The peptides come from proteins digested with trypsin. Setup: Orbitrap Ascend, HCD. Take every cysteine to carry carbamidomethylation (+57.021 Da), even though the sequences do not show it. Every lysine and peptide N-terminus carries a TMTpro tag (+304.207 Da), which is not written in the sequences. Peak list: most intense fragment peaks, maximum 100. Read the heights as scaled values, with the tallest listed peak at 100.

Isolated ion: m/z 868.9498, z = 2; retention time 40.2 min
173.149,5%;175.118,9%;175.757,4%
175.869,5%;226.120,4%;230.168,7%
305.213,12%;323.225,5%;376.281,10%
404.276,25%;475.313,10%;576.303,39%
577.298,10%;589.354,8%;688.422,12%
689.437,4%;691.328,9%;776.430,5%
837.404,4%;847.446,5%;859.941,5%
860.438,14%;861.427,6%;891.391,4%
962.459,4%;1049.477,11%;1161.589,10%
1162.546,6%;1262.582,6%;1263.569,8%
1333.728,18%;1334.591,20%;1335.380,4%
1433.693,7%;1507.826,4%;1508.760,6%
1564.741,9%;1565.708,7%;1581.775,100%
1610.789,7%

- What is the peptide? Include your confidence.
  VANVSAAEDSVSQR
Assignment confidence: 0.99

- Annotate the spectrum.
  y(5) 576.303
b(1) 404.276
parent-NH3++ 860.438
intact tag 305.213
b(4) 688.422
y(10) 1049.477
b(9) 1161.589
a(1) 376.281
b(2) 475.313
y(6) 691.328
y(1) 175.118
b(3) 589.354
y(12) 1262.582
parent-H2O++ 859.941